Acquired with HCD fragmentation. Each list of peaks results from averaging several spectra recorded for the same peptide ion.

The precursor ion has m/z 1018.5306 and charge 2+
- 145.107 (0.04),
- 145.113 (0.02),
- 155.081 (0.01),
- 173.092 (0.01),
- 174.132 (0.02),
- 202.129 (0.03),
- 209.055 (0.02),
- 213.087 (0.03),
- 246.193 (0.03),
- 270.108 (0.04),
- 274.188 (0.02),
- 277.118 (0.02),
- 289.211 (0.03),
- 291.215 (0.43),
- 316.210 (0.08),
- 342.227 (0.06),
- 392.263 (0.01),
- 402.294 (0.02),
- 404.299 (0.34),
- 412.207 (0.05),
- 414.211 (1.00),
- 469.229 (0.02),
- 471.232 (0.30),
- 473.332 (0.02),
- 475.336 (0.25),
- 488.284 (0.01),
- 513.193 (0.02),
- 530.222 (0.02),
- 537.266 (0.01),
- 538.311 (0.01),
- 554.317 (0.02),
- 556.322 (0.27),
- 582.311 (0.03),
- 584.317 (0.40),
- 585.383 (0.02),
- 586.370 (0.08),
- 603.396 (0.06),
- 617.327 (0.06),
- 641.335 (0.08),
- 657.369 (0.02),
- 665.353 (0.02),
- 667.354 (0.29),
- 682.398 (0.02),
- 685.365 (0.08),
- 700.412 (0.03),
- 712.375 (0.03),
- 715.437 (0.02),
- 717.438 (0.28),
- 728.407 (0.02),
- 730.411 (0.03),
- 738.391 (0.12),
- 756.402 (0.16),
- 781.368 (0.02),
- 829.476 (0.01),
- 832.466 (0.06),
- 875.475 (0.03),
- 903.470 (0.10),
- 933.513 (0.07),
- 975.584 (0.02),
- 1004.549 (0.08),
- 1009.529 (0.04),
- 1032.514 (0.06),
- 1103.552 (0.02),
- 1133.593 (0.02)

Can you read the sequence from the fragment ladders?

The precursor ion (m/z 1018.5306, charge 2+) has a neutral mass of 2035.047 Da.

y series | from C-terminus | start H2O + H+ (19.018):
y1 291.215: +272.197 = K(+144.10)
y2 404.299: +113.084 = L/I
y3 475.336: +71.037 = A
y4 603.396: +128.060 = Q
y5 717.438: +114.042 = N
y6 832.466: +115.028 = D
y7 933.513: +101.047 = T
y8 1004.549: +71.036 = A
y9 1133.593: +129.044 = E
From: last y ion; to: whole peptide (MH+); difference: 902.46 = a gap, left open

In the b series, reading runs from the N-terminus and begins at a proton (1.007):
b1 202.129: +201.122 = G with the terminal +144.10
b3 414.211: +212.082 = a gap that may be D + P (this step gives no order)
b4 471.232: +57.021 = G
b5 584.317: +113.085 = L/I
b6 685.365: +101.048 = T
b7 756.402: +71.037 = A
b8 903.470: +147.068 = F
b9 1032.514: +129.044 = E
b10 1103.552: +71.038 = A

The steps fix (itraq4)-G[212.082]GLTAFEATDNQALK(itraq4), where a mass stands for residues that they leave open. Read L as L or I.

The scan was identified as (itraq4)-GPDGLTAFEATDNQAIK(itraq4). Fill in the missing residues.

PD weighs 212.080, for the gap of 212.082.
Its calculated mass is 2035.047 Da, and the precursor gives 2035.047.

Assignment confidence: 99%
Interpreted peaks:
145.107,tag ion
155.081,int TA-18
173.092,int TA
202.129,b1
213.087,int PD
270.108,int PDG
274.188,y1-17
277.118,int FE
291.215,y1
404.299,y2
414.211,b3
471.232,b4
475.336,y3
556.322,a5
584.317,b5
585.383,y4-18
586.370,y4-17
603.396,y4
657.369,a6
667.354,b6-18
685.365,b6
700.412,y5-17
717.438,y5
728.407,a7
738.391,b7-18
756.402,b7
832.466,y6
875.475,a8
903.470,b8
933.513,y7
1004.549,y8
1009.529,parent-18^2
1032.514,b9
1103.552,b10
1133.593,y9